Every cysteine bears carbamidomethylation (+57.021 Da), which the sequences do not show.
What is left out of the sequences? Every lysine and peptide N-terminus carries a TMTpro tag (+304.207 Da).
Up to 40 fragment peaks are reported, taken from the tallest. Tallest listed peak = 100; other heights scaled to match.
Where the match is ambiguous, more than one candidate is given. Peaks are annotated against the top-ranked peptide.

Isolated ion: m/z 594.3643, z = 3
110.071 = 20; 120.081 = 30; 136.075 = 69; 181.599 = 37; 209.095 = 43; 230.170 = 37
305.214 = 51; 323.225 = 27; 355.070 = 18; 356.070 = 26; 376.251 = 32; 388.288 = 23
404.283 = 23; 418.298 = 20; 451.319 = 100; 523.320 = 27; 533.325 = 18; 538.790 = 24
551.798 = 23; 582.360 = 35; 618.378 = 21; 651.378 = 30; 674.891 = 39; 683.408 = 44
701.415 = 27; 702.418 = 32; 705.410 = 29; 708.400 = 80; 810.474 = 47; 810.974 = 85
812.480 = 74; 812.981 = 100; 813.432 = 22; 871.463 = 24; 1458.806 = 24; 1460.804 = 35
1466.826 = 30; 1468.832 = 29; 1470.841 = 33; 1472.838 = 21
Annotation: y1 +K 451.319; y7²⁺ 582.360; b1 +L 418.298; b3 +EA 618.378; b4 +S 705.410; tag ion 305.214
Potential peptides: {"LEASIENLRK": "strong"}
Elemental formula: C66[13C]14H139N17[15N]4O23; Theoretical neutral mass: 1780.0704 Da; Mass error: +0.4 ppm; Intensity explained: 17%; Cleavages seen: 4 of 9; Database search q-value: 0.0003; Protein: Ras GTPase-activating-like protein IQGAP2 (Iqgap2, Q3UQ44); Residues: 1044-1053; Taxon: Mus musculus; Measured neutral mass: 1780.071 Da; Stretches of unproven order: E2-A3, I5-R9

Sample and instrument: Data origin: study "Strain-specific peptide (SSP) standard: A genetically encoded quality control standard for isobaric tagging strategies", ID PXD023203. The analysed material came from Mus musculus. Conditions of this sample: material: liver; mixed channels: liver from 8 mouse strains (129S1/SvImJ, A/J, C57BL/6J, CAST/EiJ, NOD/ShiLtJ, NZO/HlLtJ, PWK/PhJ, WSB/EiJ). Digestion: trypsin. Which instrument and fragmentation? Orbitrap Eclipse and HCD.